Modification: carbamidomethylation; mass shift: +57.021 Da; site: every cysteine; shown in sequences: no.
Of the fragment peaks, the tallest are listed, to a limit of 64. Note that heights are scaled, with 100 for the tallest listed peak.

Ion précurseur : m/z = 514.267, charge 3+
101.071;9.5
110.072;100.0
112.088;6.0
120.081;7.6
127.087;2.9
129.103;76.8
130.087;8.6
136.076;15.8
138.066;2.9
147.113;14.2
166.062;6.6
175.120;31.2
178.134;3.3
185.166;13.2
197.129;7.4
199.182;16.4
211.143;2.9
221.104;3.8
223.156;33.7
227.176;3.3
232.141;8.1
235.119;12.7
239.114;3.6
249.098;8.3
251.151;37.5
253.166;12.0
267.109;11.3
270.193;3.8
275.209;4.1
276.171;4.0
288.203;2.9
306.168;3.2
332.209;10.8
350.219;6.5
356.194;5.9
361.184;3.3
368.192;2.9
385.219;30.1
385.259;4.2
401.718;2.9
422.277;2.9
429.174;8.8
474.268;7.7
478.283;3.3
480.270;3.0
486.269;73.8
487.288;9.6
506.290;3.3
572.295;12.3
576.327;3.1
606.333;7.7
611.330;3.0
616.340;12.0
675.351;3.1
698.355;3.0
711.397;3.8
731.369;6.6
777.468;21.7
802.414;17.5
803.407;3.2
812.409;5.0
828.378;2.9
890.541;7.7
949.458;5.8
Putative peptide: LVEHIHNSHIEGR
Estimated confidence: 0.90
Calculated monoisotopic mass: 1539.7906 Da | Intensity explained: 26% | Bonds covered: 8 of 12 | Protein match: C2H2 finger domain-containing protein (NCU03206, Q7SGW3) | Neutral mass: 1539.779 Da | Residues the ladder does not order: L1-I5
Peak labels: 110.072 = immonium H | 175.120 = y1 | 185.166 = a2 | 232.141 = y2 | 474.268 = y4 | 112.088 = immonium R-NH3 | 356.194 = b6-H2O(2+) | 949.458 = y8 | 812.409 = y7 | 711.397 = b6-H2O | 361.184 = y3 | 306.168 = y5(2+) | 698.355 = y6 | 611.330 = y5

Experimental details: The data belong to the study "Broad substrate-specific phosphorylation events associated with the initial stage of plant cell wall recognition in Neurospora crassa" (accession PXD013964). Species: Neurospora crassa. Sample conditions: strain: FGSC 2489; genotype: wild type; medium: Vogel's salts, pre-grown on 2% sucrose; treatment: D-xylose; dose: 2 mM; time: 2 minute. Digestion of the proteins employed trypsin. Instrument used: Q Exactive.